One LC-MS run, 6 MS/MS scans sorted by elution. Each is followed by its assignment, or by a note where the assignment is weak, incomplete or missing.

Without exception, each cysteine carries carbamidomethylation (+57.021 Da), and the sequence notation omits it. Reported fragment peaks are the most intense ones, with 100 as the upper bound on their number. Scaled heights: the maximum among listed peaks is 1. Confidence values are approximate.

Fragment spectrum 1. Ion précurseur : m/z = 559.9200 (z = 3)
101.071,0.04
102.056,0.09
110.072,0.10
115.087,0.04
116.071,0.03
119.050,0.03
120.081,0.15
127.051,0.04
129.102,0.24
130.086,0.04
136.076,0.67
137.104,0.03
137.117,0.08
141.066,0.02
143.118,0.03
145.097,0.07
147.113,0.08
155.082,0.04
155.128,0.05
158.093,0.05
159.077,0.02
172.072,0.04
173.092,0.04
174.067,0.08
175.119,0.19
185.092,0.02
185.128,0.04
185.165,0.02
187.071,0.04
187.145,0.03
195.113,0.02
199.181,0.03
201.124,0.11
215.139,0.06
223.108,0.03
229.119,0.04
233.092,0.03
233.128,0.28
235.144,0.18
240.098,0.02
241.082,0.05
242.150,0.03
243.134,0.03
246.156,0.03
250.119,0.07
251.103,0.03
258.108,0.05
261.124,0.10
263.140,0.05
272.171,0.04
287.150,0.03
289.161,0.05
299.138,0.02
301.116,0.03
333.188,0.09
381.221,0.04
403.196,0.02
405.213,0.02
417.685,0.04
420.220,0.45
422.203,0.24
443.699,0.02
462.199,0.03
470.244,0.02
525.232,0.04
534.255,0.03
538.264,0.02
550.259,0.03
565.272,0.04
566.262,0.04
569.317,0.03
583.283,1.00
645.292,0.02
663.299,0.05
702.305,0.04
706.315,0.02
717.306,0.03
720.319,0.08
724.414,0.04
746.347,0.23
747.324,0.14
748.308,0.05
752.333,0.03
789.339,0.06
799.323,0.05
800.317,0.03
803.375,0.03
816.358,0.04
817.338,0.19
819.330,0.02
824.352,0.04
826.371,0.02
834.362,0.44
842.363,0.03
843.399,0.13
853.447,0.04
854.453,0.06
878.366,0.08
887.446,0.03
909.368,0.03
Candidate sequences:
#1 KFEEEGNPYYSSAR picked at isotope +1: very likely
Modifications: none
Calculated mass: 1675.7478 Da
Assigned peaks:
  102.056 imm E
  120.081 imm F
  136.076 imm Y
  141.066 internal-SA-18
  158.093 y1-17
  159.077 internal-SA
  172.072 internal-GN
  175.119 y1
  187.071 internal-EG
  223.108 internal-YS-28
  233.092 internal-YS-18
  233.128 internal-PY-28
  246.156 y2
  251.103 internal-YS
  261.124 internal-PY
  301.116 internal-EGN
  333.188 y3
  403.196 y4-17
  405.213 b3
  417.685 b7^2
  420.220 y4
  422.203 y7^2
  534.255 b4
  565.272 y5-18
  566.262 y5-17
  583.283 y5
  645.292 b5-18
  663.299 b5
  702.305 b6-18
  720.319 b6
  746.347 y6
  816.358 b7-18
  817.338 b7-17
  826.371 y7-17
  834.362 b7
  843.399 y7

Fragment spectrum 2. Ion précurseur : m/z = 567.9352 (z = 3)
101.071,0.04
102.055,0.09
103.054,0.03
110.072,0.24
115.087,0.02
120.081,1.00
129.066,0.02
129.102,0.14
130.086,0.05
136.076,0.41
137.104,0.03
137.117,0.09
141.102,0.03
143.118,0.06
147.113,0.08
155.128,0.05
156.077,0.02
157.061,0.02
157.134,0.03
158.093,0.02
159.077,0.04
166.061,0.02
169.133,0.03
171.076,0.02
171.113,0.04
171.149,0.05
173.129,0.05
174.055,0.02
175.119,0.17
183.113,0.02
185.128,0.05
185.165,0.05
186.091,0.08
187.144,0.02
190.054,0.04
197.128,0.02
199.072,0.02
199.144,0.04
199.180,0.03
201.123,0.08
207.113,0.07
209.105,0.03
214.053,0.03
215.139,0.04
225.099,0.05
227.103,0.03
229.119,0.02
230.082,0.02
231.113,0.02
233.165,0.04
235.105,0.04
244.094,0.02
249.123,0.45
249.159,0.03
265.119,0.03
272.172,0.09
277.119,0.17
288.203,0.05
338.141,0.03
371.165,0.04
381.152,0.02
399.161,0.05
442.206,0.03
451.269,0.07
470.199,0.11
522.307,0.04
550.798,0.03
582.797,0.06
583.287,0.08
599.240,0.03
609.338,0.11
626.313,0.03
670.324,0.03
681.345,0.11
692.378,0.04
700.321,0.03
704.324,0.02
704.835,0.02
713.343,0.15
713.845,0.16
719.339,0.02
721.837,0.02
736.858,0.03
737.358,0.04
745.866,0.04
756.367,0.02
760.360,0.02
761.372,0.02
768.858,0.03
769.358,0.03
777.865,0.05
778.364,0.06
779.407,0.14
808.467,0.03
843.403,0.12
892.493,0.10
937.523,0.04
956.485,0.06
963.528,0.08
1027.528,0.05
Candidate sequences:
#1 FESSSHAISM(+15.99)SAYLR: near certain
Modifications: oxidation on M10
Calculated mass: 1700.7828 Da
Precursor mass error: +0.6 ppm
Assigned peaks:
  102.055 imm E
  110.072 imm H
  120.081 imm F
  136.076 imm Y
  157.134 internal-AI-28
  158.093 y1-17
  159.077 internal-SA
  173.129 internal-IS-28
  175.119 y1
  183.113 internal-IS-18
  185.128 internal-AI
  201.123 internal-IS
  209.105 internal-HA
  225.099 internal-SH
  249.123 a2
  277.119 b2
  288.203 y2
  338.141 b6^2
  399.161 internal-SSSH
  451.269 y3
  522.307 y4
  550.798 y10-64^2
  582.797 y10^2
  609.338 y5
  626.313 y11^2
  681.345 y13-64^2
  692.378 y6-64
  704.835 y13-17^2
  713.343 y13^2
  713.845 y13^2 M+1
  745.866 y14-64^2
  756.367 y6
  768.858 y14-18^2
  769.358 y14-17^2
  777.865 y14^2
  778.364 y14^2 M+1
  779.407 y7-64
  843.403 y7
  892.493 y8-64
  956.485 y8
  963.528 y9-64
  1027.528 y9

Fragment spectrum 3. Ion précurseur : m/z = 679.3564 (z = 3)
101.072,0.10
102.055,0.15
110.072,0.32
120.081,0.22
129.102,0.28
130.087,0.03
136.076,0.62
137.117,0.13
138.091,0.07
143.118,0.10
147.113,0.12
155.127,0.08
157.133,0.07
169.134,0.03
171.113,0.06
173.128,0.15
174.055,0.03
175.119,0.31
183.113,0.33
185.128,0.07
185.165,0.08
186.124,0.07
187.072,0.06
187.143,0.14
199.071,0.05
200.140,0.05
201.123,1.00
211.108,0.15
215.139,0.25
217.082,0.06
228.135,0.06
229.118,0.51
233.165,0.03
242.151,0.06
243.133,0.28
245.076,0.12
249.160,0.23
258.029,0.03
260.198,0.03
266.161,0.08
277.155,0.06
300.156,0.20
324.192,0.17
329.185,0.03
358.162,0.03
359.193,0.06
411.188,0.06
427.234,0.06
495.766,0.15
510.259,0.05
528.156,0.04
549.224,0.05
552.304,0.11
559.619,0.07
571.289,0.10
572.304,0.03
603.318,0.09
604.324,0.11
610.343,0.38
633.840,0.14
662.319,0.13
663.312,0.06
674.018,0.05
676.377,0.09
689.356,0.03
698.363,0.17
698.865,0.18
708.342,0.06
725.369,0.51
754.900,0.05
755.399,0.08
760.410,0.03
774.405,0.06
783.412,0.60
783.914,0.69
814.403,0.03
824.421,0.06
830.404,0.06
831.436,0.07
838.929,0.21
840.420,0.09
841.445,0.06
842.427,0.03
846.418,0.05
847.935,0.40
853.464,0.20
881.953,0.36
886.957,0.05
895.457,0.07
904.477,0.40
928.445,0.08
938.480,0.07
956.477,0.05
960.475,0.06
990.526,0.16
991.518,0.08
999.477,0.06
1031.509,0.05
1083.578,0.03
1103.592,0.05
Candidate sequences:
#1 EVLEGLEYLHKN(+0.98)GQIHR: near certain
Modifications: deamidation on N12
Calculated mass: 2035.0487 Da
Precursor mass error: -0.6 ppm
Assigned peaks:
  101.072 imm Q
  102.055 a1
  110.072 imm H
  136.076 imm Y
  143.118 internal-GL-28
  171.113 internal-GL
  175.119 y1
  187.072 internal-EG
  201.123 a2
  211.108 b2-18
  215.139 internal-LE-28
  229.118 b2
  242.151 internal-QI
  243.133 internal-LE
  249.160 internal-YL-28
  266.161 internal-HK
  277.155 internal-YL
  300.156 internal-LEG
  324.192 b3-18
  427.234 y7^2
  495.766 y8^2
  510.259 b5-18
  552.304 y9^2
  603.318 y15^3
  610.343 y5
  633.840 y10^2
  689.356 y11-18^2
  698.363 y11^2
  698.865 y11^2 M+1
  708.342 y6-17
  725.369 y6
  754.900 y12^2
  755.399 y12^2 M+1
  774.405 y13-18^2
  783.412 y13^2
  783.914 y13^2 M+1
  838.929 y14-18^2
  847.935 y14^2
  853.464 y7
  904.477 y15^2
  990.526 y8

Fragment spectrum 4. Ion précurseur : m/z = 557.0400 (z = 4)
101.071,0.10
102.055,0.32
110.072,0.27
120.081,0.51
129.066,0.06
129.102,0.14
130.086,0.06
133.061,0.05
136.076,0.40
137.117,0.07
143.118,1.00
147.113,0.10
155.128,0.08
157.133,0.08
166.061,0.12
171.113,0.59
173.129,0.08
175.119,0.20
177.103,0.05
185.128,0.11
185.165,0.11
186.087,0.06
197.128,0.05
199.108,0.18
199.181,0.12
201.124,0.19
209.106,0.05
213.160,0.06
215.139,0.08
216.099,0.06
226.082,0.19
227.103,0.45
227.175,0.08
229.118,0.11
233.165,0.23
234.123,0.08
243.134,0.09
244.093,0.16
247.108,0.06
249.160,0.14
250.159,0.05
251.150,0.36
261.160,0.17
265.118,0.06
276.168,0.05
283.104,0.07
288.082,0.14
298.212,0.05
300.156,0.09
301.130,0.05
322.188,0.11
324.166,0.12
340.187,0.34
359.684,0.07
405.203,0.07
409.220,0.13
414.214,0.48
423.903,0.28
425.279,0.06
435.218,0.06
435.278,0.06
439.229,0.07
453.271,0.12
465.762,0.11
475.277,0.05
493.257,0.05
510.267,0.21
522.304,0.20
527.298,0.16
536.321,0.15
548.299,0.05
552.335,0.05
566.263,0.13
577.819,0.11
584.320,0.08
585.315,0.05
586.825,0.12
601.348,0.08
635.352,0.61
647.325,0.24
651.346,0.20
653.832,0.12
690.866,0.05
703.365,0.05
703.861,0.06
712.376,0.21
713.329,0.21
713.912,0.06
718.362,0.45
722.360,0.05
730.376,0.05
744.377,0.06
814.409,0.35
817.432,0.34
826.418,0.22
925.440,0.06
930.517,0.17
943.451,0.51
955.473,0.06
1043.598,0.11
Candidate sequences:
#1 IHYIGQNEPELLVAHAYTR picked at isotope +1: likely
#2 IHYIGQN(+0.98)EPELLVAHAYTR: long shot
A deamidated peptide is hard to tell from a heavier isotope of the unmodified one.
Assigned peaks for the leading candidate:
  101.071 imm Q
  102.055 imm E
  110.072 imm H
  136.076 imm Y
  175.119 y1
  251.150 b2
  276.168 y2
  324.166 y5^2
  340.187 internal-PEL
  359.684 y6^2
  405.203 b7-17^2
  409.220 y7^2
  414.214 b3
  423.903 y11^3
  439.229 y3
  453.271 internal-PELL
  465.762 y8^2
  510.267 y4
  522.304 y9^2
  527.298 b4
  552.335 internal-PELLV
  577.819 y10-18^2
  584.320 b5
  586.825 y10^2
  635.352 y11^2
  647.325 y5
  690.866 y12-18^2
  712.376 b6
  718.362 y6
  817.432 y7
  826.418 b7
  930.517 y8
  955.473 b8
  1043.598 y9

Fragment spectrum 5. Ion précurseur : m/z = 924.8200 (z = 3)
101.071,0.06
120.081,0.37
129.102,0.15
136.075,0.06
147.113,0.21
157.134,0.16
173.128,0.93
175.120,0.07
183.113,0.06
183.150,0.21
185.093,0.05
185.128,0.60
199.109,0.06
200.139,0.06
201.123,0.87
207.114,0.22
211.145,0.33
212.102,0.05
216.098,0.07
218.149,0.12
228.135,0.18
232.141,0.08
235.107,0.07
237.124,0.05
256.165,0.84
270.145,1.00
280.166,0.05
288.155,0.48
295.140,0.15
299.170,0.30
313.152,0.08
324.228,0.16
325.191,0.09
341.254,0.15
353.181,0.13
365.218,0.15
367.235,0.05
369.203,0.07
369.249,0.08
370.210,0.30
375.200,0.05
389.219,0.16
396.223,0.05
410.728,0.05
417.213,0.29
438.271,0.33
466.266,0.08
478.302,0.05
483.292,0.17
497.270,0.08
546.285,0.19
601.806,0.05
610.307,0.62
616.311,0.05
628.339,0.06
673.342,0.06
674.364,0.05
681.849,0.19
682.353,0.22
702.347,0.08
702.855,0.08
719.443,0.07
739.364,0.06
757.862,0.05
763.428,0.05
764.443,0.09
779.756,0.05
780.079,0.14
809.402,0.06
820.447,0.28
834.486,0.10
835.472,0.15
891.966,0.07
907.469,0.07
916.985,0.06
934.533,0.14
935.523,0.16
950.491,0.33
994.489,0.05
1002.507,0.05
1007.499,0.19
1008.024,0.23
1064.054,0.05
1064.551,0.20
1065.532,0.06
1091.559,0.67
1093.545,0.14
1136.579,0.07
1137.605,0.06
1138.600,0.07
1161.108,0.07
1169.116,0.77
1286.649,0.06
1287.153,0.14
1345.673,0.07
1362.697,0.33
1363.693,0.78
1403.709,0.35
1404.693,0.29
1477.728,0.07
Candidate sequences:
#1 SLSFPILNPALSQPSQPSSPLPGSHGR picked at isotope +1: very likely
Modifications: none
Calculated mass: 2770.4402 Da
Assigned peaks:
  101.071 imm Q
  120.081 imm F
  157.134 internal-AL-28
  173.128 a2
  175.120 y1
  183.113 b2-18
  183.150 internal-PI-28
  185.093 internal-PS
  185.128 internal-AL
  200.139 internal-LN-28
  201.123 b2
  207.114 internal-SF-28
  211.145 internal-PI
  212.102 internal-NP
  216.098 internal-SQ
  228.135 internal-LN
  232.141 y2
  235.107 internal-SF
  270.145 b3-18
  288.155 b3
  295.140 internal-SQP-18
  313.152 internal-SQP
  324.228 internal-PIL
  365.218 internal-PLPG
  369.203 y3
  396.223 internal-LNPA
  410.728 y8^2
  417.213 b4-18
  438.271 internal-PILN
  497.270 internal-PALSQ
  546.285 y11^2
  601.806 y12-17^2
  610.307 y6
  702.347 y14^2
  702.855 y14^2 M+1
  757.862 y15-17^2
  820.447 y8
  907.469 y9
  950.491 y19^2
  994.489 y10
  1007.499 y20^2
  1064.054 y21^2
  1064.551 y21^2 M+1
  1091.559 y11
  1169.116 y23^2
  1403.709 y14

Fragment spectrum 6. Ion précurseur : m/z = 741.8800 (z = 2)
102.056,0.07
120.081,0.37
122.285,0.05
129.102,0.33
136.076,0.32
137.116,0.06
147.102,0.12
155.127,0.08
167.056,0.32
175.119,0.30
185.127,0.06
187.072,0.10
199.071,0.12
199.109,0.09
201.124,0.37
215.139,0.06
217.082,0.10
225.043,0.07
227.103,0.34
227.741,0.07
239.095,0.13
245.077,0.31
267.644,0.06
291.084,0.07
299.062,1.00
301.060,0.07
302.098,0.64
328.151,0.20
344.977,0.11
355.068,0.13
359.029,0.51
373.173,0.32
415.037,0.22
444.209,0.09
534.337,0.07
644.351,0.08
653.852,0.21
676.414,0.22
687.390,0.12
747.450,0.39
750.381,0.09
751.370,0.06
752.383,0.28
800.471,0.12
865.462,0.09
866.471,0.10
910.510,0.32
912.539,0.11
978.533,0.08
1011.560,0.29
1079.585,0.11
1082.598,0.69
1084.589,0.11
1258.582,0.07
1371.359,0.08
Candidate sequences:
#1 N(+0.98)EGVATYAAAVLFR: near certain
Modifications: deamidation on N1
Calculated mass: 1481.7514 Da
Precursor mass error: -4.0 ppm
Assigned peaks:
  102.056 imm E
  120.081 imm F
  136.076 imm Y
  175.119 y1
  217.082 a2
  245.077 b2
  302.098 b3
  534.337 y4
  676.414 y6
  747.450 y7
  910.510 y8
  1011.560 y9
  1082.598 y10

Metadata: The sample under study is from Homo sapiens. Sample conditions: material: prostate tissue, FFPE radical prostatectomy; method: Super-SILAC spike-in standard, Q Exactive; extract: whole cell protein extract, FASP digest, SAX fractionation. Proteolytic enzyme: trypsin. Fragmentation technique: HCD.